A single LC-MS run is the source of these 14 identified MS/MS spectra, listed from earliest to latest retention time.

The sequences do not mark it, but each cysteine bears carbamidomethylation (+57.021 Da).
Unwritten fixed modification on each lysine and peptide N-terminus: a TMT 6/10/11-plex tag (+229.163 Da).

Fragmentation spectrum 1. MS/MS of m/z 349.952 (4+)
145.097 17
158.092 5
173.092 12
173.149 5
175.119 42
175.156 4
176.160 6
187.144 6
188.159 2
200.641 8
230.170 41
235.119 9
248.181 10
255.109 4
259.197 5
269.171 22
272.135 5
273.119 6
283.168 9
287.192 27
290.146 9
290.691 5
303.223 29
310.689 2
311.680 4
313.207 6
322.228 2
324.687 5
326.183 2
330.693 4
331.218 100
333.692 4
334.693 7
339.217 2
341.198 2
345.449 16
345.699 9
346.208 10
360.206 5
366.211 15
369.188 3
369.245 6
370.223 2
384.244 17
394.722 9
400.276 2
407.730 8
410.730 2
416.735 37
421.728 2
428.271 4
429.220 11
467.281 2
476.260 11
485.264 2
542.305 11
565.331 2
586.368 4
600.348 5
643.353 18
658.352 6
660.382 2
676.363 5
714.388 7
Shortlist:
1. TPHTATLRDR: confident
Matched peaks: TA-CO internal = 145.097, y1-NH3 = 158.092, TA internal = 173.092, y1 = 175.119, intact tag = 230.170, PH internal = 235.119, y2-H2O = 272.135, y2-NH3 = 273.119, b3++ = 283.168, y2 = 290.146, a1 = 303.223, b4-H2O++ = 324.687, y5++ = 330.693, b1 = 331.218, b4++ = 333.692, prec-H2O++++ = 345.449, prec-NH3++++ = 345.699, b5-H2O++ = 360.206, y6++ = 366.211, a2 = 400.276, y7-H2O++ = 407.730, b6-H2O++ = 410.730, y7++ = 416.735, b2 = 428.271, y3-NH3 = 429.220, y8-H2O++ = 476.260, y8++ = 485.264, y4-NH3 = 542.305, b3 = 565.331, y5-NH3 = 643.353, y5 = 660.382, y6-NH3 = 714.388

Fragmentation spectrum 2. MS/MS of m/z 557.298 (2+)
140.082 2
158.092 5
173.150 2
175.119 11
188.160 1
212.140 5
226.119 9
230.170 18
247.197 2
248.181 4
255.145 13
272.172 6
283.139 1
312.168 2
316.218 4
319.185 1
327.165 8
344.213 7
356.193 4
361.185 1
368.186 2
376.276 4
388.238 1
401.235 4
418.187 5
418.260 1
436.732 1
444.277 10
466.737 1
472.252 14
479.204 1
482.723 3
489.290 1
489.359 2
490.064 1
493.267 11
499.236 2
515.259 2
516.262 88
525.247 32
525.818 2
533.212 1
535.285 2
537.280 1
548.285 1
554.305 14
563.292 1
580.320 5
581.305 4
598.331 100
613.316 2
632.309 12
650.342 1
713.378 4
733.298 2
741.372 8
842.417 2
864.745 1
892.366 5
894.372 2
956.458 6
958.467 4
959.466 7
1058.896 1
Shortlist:
1. NGDPQTPR: confident
Matched peaks: y1-NH3 = 158.092, y1 = 175.119, PQ internal = 226.119, intact tag = 230.170, y2-NH3 = 255.145, y2 = 272.172, a1 = 316.218, PQT internal = 327.165, b1 = 344.213, y3-NH3 = 356.193, b2 = 401.235, b3-NH3 = 499.236, b3 = 516.262, prec-H2O++ = 548.285, y5-H2O = 580.320, y5-NH3 = 581.305, y5 = 598.331, b4 = 613.316, a5 = 713.378, b5 = 741.372, b6 = 842.417

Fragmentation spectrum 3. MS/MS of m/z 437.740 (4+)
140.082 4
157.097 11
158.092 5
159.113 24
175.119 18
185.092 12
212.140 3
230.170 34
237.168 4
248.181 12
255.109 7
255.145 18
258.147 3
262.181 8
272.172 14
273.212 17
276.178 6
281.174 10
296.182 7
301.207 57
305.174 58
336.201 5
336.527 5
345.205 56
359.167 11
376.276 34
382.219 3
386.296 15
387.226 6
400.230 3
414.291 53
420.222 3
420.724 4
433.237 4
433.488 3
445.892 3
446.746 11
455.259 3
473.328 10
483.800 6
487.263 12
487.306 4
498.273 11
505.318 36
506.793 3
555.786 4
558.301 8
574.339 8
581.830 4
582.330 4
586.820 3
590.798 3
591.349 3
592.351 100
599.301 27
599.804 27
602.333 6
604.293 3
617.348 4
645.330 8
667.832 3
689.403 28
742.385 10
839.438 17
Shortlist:
1. ALHSDRPPSASQPR: confident
Matched peaks: y1-NH3 = 158.092, y1 = 175.119, intact tag = 230.170, y2-NH3 = 255.145, y2 = 272.172, a1 = 273.212, b3++ = 276.178, b1 = 301.207, SDR internal = 359.167, y3-H2O = 382.219, a2 = 386.296, y3 = 400.230, b2 = 414.291, y8++ = 420.222, prec-H2O++++ = 433.237, prec-NH3++++ = 433.488, b6-NH3++ = 446.746, b6++ = 455.259, y4 = 487.263, y9++ = 498.273, y10++ = 555.786, y5 = 558.301, b9-H2O++ = 586.820, y11++ = 599.301, y11++ M+1 = 599.804, y6 = 645.330, y12++ = 667.832, y7 = 742.385, y8 = 839.438

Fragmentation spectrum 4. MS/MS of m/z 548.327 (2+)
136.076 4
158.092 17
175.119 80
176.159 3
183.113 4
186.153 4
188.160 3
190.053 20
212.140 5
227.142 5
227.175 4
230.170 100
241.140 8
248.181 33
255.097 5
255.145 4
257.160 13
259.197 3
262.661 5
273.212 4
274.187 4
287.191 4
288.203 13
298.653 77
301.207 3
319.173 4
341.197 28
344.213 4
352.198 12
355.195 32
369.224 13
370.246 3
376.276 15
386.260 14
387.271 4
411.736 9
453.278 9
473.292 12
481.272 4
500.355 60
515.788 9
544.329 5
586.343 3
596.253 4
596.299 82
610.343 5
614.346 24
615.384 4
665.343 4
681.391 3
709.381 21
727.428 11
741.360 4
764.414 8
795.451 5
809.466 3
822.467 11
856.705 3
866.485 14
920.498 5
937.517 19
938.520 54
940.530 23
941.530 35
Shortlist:
1. GGHDILVR: confident
Matched peaks: y1-NH3 = 158.092, y1 = 175.119, IL internal = 227.175, intact tag = 230.170, y2-NH3 = 257.160, a1 = 259.197, y2 = 274.187, b1 = 287.191, b4++ = 298.653, b2 = 344.213, b5++ = 355.195, y3-NH3 = 370.246, y3 = 387.271, b6++ = 411.736, a3 = 453.278, b3 = 481.272, y4 = 500.355, b4 = 596.299, y5 = 615.384, a5 = 681.391, b5 = 709.381, y7 = 809.466, b6 = 822.467

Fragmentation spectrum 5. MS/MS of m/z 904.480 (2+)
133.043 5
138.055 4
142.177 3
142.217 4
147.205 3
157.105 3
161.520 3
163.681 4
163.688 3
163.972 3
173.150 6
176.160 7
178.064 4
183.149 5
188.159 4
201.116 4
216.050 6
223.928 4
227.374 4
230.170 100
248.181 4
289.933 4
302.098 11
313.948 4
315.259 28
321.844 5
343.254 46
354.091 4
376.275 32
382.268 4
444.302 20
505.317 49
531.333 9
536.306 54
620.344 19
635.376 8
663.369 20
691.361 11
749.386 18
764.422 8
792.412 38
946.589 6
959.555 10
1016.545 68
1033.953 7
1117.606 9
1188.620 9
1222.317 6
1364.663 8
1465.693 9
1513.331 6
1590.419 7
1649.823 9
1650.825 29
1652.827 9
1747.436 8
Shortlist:
1. LTSCTPGLEDEK: confident
Matched peaks: immonium C(cam) = 133.043, intact tag = 230.170, a1 = 315.259, b1 = 343.254, y1 = 376.275, b2 = 444.302, y2 = 505.317, b3 = 531.333, y3 = 620.344, a4 = 663.369, b4 = 691.361, y4 = 749.386, a5 = 764.422, b5 = 792.412, y7 = 1016.545, b9 = 1188.620, y10 = 1364.663, y11 = 1465.693

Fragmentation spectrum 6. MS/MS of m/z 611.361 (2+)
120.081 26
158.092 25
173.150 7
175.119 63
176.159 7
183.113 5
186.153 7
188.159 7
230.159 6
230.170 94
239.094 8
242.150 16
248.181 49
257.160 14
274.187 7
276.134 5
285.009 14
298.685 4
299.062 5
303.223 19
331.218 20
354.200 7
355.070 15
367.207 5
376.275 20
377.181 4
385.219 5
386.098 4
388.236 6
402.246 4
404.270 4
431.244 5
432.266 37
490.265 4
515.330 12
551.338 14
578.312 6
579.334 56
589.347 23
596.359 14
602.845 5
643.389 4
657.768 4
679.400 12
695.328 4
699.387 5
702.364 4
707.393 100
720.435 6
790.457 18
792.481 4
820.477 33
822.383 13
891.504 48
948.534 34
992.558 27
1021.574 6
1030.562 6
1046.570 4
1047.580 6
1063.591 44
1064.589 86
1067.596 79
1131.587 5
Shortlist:
1. TTFQLQVR: confident
Matched peaks: immonium F = 120.081, y1-NH3 = 158.092, y1 = 175.119, intact tag = 230.170, QL internal = 242.150, y2-NH3 = 257.160, y2 = 274.187, FQ internal = 276.134, a1 = 303.223, b1 = 331.218, TFQ internal = 377.181, y3-NH3 = 385.219, y3 = 402.246, a2 = 404.270, b2 = 432.266, TFQL internal = 490.265, y4 = 515.330, a3 = 551.338, b3 = 579.334, prec-NH3++ = 602.845, y5 = 643.389, a4 = 679.400, b4 = 707.393, y6 = 790.457, a5 = 792.481, b5 = 820.477, y7 = 891.504, b6 = 948.534

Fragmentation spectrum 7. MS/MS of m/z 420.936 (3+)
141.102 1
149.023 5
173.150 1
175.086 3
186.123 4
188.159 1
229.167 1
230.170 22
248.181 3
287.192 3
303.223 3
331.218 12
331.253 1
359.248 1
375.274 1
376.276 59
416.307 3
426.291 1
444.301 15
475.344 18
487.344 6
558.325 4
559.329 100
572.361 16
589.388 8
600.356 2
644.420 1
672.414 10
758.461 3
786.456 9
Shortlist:
1. TLDINVK: confident
Matched peaks: intact tag = 230.170, a1 = 303.223, b1 = 331.218, y1-NH3 = 359.248, y1 = 376.276, a2 = 416.307, b2-H2O = 426.291, b2 = 444.301, y2 = 475.344, b3 = 559.329, y3-NH3 = 572.361, y3 = 589.388, a4 = 644.420, b4 = 672.414, a5 = 758.461, b5 = 786.456

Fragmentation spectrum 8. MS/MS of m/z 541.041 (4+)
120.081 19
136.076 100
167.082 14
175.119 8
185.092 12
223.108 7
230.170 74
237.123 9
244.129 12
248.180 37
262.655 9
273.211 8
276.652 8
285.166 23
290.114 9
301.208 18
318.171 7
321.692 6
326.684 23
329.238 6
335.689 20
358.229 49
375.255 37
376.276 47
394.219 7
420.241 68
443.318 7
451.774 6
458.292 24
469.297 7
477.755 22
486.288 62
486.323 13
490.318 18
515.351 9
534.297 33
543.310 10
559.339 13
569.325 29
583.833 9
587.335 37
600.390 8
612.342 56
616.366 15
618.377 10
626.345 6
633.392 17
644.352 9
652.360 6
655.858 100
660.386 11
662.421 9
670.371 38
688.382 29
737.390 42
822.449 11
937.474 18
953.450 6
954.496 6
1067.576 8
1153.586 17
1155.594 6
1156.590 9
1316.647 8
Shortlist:
1. AGQTTYSGVIDCFRK: confident
Matched peaks: immonium F = 120.081, immonium Y = 136.076, intact tag = 230.170, SGV internal = 244.129, a1 = 273.211, b1 = 301.208, b2 = 358.229, y1 = 376.276, y4++ = 420.241, a3 = 458.292, y5++ = 477.755, b3 = 486.288, y2-NH3 = 515.351, y6++ = 534.297, a4 = 559.339, b4-H2O = 569.325, y7++ = 583.833, b4 = 587.335, y8++ = 612.342, y9++ = 655.858, a5 = 660.386, y3-NH3 = 662.421, b5-H2O = 670.371, b5 = 688.382, y10++ = 737.390, y4-NH3 = 822.449, y5-NH3 = 937.474, y5 = 954.496, y6 = 1067.576

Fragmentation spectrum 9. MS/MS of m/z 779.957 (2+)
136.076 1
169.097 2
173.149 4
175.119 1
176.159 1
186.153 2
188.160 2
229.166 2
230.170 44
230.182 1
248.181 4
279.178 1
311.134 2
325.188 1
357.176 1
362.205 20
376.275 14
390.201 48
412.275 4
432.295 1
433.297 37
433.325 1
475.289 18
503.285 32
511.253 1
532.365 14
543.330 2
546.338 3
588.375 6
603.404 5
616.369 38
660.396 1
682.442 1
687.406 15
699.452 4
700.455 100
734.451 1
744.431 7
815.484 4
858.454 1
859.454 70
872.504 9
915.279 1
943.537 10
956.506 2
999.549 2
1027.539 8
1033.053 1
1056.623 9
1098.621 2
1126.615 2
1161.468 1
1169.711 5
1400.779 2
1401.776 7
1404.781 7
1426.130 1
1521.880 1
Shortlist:
1. CILAGDPAVGK: confident
Matched peaks: PA internal = 169.097, intact tag = 230.170, PAVG internal = 325.188, LAGD internal = 357.176, a1 = 362.205, y1 = 376.275, b1 = 390.201, y2 = 433.297, a2 = 475.289, b2 = 503.285, y3 = 532.365, a3 = 588.375, y4 = 603.404, b3 = 616.369, b4 = 687.406, y5 = 700.455, b5 = 744.431, y6 = 815.484, b6 = 859.454, y7 = 872.504, y8 = 943.537, b7 = 956.506, a8 = 999.549, b8 = 1027.539, y9 = 1056.623, a9 = 1098.621, b9 = 1126.615, y10 = 1169.711

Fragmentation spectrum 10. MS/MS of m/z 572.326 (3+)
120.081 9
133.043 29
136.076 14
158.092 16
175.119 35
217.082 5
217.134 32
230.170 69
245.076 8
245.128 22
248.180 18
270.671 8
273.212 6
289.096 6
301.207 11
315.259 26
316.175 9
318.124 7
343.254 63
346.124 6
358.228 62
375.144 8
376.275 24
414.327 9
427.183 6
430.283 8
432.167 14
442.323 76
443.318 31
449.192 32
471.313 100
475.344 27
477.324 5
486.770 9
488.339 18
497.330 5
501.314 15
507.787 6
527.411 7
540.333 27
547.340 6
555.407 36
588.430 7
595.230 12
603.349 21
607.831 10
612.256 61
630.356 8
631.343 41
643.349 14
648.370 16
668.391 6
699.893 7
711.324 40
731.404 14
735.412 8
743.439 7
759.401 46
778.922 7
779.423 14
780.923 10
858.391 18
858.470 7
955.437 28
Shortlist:
1. LAGTERDLEAIAAR: confident
Matched peaks: y1-NH3 = 158.092, y1 = 175.119, intact tag = 230.170, a1 = 315.259, b1 = 343.254, a3 = 443.318, b3 = 471.313, b7++ = 486.770, y5 = 501.314, y9++ = 507.787, b9++ = 607.831, y6 = 630.356, b10++ = 643.349, b11++ = 699.893, b12++ = 735.412, y7 = 743.439, y8 = 858.470

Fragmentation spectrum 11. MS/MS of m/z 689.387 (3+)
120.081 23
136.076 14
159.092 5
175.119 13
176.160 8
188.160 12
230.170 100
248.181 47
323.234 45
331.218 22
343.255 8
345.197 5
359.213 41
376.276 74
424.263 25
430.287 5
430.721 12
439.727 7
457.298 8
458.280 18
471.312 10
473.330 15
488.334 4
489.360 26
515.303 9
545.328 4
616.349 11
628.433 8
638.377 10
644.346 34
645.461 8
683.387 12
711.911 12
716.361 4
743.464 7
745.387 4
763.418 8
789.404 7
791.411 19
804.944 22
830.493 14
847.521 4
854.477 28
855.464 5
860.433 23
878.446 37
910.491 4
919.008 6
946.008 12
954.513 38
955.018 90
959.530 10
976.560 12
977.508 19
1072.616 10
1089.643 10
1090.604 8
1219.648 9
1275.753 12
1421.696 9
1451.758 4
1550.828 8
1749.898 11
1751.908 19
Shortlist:
1. EVGEFSVLESDRLK: confident
Matched peaks: immonium F = 120.081, intact tag = 230.170, y3++ = 323.234, a1 = 331.218, b1 = 359.213, y1 = 376.276, y5++ = 424.263, a2 = 430.287, b2 = 458.280, y2 = 489.360, b3 = 515.303, y7++ = 545.328, a4 = 616.349, y3-NH3 = 628.433, y9++ = 638.377, b4 = 644.346, y3 = 645.461, prec-H2O+++ = 683.387, y10++ = 711.911, y4-NH3 = 743.464, a5 = 763.418, b12++ = 789.404, b5 = 791.411, y12++ = 804.944, y5-NH3 = 830.493, y5 = 847.521, y13++ = 854.477, b6-H2O = 860.433, b6 = 878.446, y6-NH3 = 959.530, y6 = 976.560, b7 = 977.508, y7-NH3 = 1072.616, y7 = 1089.643, b8 = 1090.604, b9 = 1219.648, y9 = 1275.753, b11 = 1421.696

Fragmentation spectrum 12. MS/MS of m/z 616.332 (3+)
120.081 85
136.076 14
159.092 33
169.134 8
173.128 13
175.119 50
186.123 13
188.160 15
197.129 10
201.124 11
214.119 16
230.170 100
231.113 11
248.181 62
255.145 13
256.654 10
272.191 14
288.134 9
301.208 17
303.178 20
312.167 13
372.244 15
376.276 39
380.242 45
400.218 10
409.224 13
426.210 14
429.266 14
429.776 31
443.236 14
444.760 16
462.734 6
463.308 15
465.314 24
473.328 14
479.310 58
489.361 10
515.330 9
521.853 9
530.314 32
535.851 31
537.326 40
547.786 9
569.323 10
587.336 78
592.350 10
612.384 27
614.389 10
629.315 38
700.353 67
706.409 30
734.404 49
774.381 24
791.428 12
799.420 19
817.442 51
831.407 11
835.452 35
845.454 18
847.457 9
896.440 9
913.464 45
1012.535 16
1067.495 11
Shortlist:
1. AAGTGFTVNVAWNGPR: confident
Matched peaks: immonium F = 120.081, immonium W = 159.092, TV-CO internal = 173.128, y1 = 175.119, VN-CO internal = 186.123, TV internal = 201.124, VN internal = 214.119, intact tag = 230.170, y2-NH3 = 255.145, b1 = 301.208, y3-NH3 = 312.167, b2 = 372.244, y7++ = 400.218, y4-NH3 = 426.210, b3 = 429.266, y4 = 443.236, b4 = 530.314, b5-H2O = 569.323, b5 = 587.336, y5 = 629.315, y6 = 700.353, a6 = 706.409, b6 = 734.404, y7 = 799.420, b7-H2O = 817.442, b7 = 835.452, y8-NH3 = 896.440, y8 = 913.464, y9 = 1012.535

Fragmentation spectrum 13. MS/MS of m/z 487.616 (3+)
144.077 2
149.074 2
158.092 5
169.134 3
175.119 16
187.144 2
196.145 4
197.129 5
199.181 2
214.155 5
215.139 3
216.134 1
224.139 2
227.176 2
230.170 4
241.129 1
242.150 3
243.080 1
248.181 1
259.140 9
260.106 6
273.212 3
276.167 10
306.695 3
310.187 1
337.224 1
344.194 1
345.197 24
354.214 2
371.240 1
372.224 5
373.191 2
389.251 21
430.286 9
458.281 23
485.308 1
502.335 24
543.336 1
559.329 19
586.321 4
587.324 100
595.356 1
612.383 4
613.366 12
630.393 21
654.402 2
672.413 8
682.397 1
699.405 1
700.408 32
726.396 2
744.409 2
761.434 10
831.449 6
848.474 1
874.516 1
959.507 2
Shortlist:
1. DLEIMQILTR: confident
Matched peaks: y1-NH3 = 158.092, y1 = 175.119, LT-CO internal = 187.144, LT-H2O internal = 197.129, IL-CO internal = 199.181, QI-CO internal = 214.155, LT internal = 215.139, IL internal = 227.176, intact tag = 230.170, QI internal = 242.150, y2-NH3 = 259.140, MQ internal = 260.106, y2 = 276.167, y5-H2O++ = 306.695, b1 = 345.197, y3-H2O = 371.240, y3-NH3 = 372.224, IMQ internal = 373.191, y3 = 389.251, a2 = 430.286, b2 = 458.281, y4-NH3 = 485.308, y4 = 502.335, a3 = 559.329, b3 = 587.324, y5-H2O = 612.383, y5-NH3 = 613.366, y5 = 630.393, a4 = 672.413, b4-H2O = 682.397, b4 = 700.408, y6-NH3 = 744.409, y6 = 761.434, b5 = 831.449, y7 = 874.516, b6 = 959.507

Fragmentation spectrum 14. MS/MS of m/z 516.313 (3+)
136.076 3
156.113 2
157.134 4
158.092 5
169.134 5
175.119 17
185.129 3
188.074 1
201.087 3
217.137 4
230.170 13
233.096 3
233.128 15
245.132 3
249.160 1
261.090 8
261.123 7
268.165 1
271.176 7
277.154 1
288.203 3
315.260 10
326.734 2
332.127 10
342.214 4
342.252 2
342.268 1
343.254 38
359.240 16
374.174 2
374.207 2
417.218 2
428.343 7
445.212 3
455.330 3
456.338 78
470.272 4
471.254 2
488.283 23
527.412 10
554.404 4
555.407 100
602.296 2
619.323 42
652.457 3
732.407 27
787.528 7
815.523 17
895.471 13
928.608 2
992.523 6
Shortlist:
1. LLVPYLMEAIR: confident
Matched peaks: immonium Y = 136.076, AI-CO internal = 157.134, y1-NH3 = 158.092, y1 = 175.119, AI internal = 185.129, EA internal = 201.087, LM-CO internal = 217.137, intact tag = 230.170, ME-CO internal = 233.096, PY-CO internal = 233.128, LM internal = 245.132, YL-CO internal = 249.160, ME internal = 261.090, PY internal = 261.123, y2-NH3 = 271.176, YL internal = 277.154, y2 = 288.203, a1 = 315.260, MEA internal = 332.127, y3-NH3 = 342.214, b1 = 343.254, y3 = 359.240, LME internal = 374.174, PYL internal = 374.207, a2 = 428.343, LMEA internal = 445.212, b2 = 456.338, y4-H2O = 470.272, y4-NH3 = 471.254, y4 = 488.283, a3 = 527.412, b3 = 555.407, y5-NH3 = 602.296, y5 = 619.323, b4 = 652.457, y6 = 732.407, a5 = 787.528, b5 = 815.523, y7 = 895.471, b6 = 928.608, y8 = 992.523

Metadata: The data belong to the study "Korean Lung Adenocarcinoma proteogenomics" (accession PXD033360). The biological source of the sample is Homo sapiens. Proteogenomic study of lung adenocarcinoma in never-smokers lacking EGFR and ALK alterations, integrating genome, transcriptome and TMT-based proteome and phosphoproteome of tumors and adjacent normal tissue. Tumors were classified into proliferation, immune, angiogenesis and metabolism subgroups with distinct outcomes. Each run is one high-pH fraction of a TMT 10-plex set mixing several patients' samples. The digesting enzyme was trypsin. Note that the data were acquired on Q Exactive with HCD fragmentation.